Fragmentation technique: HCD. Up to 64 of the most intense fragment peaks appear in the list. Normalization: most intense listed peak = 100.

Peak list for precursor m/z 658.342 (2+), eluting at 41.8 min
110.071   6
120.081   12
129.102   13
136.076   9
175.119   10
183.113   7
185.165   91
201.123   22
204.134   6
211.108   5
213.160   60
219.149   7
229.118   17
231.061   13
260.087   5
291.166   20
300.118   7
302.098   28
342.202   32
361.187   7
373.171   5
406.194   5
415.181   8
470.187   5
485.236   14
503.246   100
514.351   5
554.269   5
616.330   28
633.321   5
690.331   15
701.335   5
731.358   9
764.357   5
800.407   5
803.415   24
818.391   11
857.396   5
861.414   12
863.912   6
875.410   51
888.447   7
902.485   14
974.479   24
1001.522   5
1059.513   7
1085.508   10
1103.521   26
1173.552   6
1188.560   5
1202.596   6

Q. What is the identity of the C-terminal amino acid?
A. The residue is lysine (K).

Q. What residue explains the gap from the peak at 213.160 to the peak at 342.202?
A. The residue mass of glutamate (E) is 129.043, which matches the gap of 129.042.

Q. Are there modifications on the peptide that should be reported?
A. No modifications to list.

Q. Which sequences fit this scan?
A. IVEVGSDLPDSGK
Confidence in the match: confident

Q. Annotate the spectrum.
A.
129.102	y1-H2O
185.165	a2
201.123	int. VE-CO
204.134	y2
211.108	int. VE-H2O
213.160	b2
229.118	int. VE
260.087	int. GSD
291.166	y3
300.118	int. PDS
342.202	b3
373.171	int. EVGS
406.194	y4
485.236	y5-H2O
503.246	y5
616.330	y6
731.358	y7
818.391	y8
857.396	y9-H2O
875.410	y9
974.479	y10
1085.508	y11-H2O
1103.521	y11
1202.596	y12